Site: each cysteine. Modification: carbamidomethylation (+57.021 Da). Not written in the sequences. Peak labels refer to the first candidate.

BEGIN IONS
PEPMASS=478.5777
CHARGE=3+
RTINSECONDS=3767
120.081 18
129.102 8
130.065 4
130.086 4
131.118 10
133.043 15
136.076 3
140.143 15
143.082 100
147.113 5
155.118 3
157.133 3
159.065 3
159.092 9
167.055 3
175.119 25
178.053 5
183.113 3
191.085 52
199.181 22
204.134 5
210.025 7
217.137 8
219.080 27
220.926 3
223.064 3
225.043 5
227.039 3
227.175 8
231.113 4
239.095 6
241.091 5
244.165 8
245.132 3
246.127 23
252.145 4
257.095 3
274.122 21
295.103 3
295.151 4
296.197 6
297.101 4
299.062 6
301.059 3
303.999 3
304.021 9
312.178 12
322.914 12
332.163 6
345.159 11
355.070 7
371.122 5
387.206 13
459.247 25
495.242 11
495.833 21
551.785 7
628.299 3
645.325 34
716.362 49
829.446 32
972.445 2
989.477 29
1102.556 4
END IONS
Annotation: 175.12 y1, 312.18 y2, 459.25 y3, 645.33 y4, 716.36 y5, 829.45 y6, 989.48 y7, 495.24 y7++, 1102.56 y8, 551.79 y8++, 219.08 b2, 332.16 b3, 295.15 y2-NH3, 628.30 y4-NH3, 972.45 y7-NH3, 191.09 a2, 199.18 int(LL-CO), 217.14 int(ML-CO), 227.18 int(LL), 245.13 int(ML), 246.13 int(LC-CO), 274.12 int(LC), 345.16 int(CLA), 387.21 int(LLC), 120.08 imm. F, 133.04 imm. C(cam), 159.09 imm. W
Candidates, best first:
  SMLLCLAWFHR (99%)
Mods: only the fixed ones
Mass error: +0.3 ppm
Backbone bonds with an ion: 9 of 10
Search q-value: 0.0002
Taxon: Homo sapiens
Neutral mass: 1432.711 Da
Order not fixed by the main ion series: S1-M2

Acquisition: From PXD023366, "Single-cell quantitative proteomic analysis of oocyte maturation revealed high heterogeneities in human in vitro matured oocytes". Derived from Homo sapiens. Proteolytic enzyme: trypsin. MS/MS on Q Exactive HF, fragmentation by HCD.